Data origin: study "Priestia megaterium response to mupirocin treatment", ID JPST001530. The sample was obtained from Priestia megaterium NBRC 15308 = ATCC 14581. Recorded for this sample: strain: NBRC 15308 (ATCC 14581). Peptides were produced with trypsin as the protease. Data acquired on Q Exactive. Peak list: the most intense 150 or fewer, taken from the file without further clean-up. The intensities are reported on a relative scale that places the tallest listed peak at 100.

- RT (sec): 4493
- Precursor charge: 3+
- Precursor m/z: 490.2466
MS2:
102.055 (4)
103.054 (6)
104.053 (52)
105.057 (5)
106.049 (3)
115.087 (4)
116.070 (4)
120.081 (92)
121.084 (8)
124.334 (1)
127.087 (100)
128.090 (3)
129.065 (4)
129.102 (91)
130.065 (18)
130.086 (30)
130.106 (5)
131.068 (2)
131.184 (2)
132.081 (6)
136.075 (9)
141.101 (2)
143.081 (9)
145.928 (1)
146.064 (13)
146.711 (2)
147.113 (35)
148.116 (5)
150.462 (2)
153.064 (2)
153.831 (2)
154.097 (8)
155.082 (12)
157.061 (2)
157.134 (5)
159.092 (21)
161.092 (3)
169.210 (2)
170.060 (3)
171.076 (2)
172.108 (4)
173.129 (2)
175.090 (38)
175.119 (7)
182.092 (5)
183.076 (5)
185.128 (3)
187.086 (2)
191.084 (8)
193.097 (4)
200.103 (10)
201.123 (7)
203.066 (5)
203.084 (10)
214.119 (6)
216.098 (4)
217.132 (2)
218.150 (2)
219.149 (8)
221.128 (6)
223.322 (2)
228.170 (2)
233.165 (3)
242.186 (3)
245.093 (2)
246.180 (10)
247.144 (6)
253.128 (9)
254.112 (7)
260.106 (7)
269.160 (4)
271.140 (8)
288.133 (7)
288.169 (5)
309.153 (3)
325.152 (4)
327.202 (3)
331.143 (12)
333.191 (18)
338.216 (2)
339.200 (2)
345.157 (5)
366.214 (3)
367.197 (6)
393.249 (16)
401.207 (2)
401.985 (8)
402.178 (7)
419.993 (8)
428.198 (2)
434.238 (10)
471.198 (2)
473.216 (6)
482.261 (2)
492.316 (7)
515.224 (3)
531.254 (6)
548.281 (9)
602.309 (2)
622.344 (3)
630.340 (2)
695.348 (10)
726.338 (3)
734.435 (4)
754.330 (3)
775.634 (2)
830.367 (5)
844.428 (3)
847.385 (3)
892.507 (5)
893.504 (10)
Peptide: AMQAALSTFNTWK - 99%
Mods: none | Theoretical neutral mass: 1467.7180 Da | Mass error: -0.0 ppm | Explained intensity: 48% | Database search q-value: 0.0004 | Precursor neutral mass: 1467.718 Da | Residues the ladder does not order: A1-M2, L6-T8
Ion assignments:
ion	m/z
Imm-M	104.053
Imm-M isotope	105.057
Imm-F	120.081
Imm-F isotope	121.084
y1-H2O	129.102
y1-NH3	130.086
y1-H2O isotope	130.106
y1	147.113
y1 isotope	148.116
Imm-W	159.092
a2	175.090
b2	203.084
int. QAA	271.140
b3	331.143
y2	333.191
b4	402.178
y3	434.238
b5	473.216
y4-NH3	531.254
y4	548.281
y5	695.348